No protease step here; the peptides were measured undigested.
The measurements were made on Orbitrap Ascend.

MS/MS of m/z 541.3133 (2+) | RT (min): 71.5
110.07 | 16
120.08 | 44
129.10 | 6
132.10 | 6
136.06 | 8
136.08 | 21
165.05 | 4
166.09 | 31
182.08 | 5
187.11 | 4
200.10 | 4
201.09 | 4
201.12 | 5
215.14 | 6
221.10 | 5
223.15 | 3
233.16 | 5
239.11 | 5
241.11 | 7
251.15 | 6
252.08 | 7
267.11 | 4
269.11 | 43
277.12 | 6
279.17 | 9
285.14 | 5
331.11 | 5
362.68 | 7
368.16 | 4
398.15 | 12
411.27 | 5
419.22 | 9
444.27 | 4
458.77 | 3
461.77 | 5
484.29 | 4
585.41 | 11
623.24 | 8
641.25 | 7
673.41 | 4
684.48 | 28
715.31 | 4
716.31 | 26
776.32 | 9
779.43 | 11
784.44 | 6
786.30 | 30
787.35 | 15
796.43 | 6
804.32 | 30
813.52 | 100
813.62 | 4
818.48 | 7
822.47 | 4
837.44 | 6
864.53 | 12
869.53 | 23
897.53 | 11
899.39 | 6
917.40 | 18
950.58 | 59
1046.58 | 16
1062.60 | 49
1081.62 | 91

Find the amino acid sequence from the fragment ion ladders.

The uncharged mass of the precursor at m/z 541.3133 (2+) is 1080.612 Da.

Reading the y ions from the C-terminus, with water plus a proton (19.018) as the start:
y1 132.10: +113.08 = L/I
y ion 585.41: +453.31 = an open gap
y ion 684.48: +99.07 = V
y ion 813.52: +129.04 = E
y ion 950.58: +137.06 = H
What remains between the final y ion and the whole peptide (MH+)? 131.04 = M

Starting from a proton (1.007), the b series reads from the N-terminus:
b2 269.11: +268.10 = a gap that fits H + M (order open)
b3 398.15: +129.04 = E
b ion 837.44: +439.29 = an open gap
Mass difference, last b ion to MH+ minus H2O: 226.17 = maybe L/I + L/I

Across the two ladders, b 837.44 to the complement of y 585.41: 340.22 = an open gap
Across the two ladders, b 837.44 to the complement of y 132.10: 113.09 = L/I

So far the sequence reads MHEV<340.22>LL, with masses in place of the unread parts. I and L are not distinguished.

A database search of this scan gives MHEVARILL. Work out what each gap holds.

Gap 340.22 -> ARI (340.222)
Peptide mass: 1080.611 Da (calculated).

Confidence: very high
Explained peaks: [(132.10, "y1"), (585.41, "y5"), (684.48, "y6"), (813.52, "y7"), (950.58, "y8"), (269.11, "b2"), (398.15, "b3"), (362.68, "b6^2+"), (837.44, "b7"), (419.22, "b7^2+"), (241.11, "a2"), (1081.62, "prec"), (110.07, "H immonium")]
Apparently also in the isolation window: THEEGSYLF/2 at m/z 541.74, with y1 166.09, b2 239.11, y2 279.17, b3 368.16, b6 641.25, b7 804.32, b8 917.40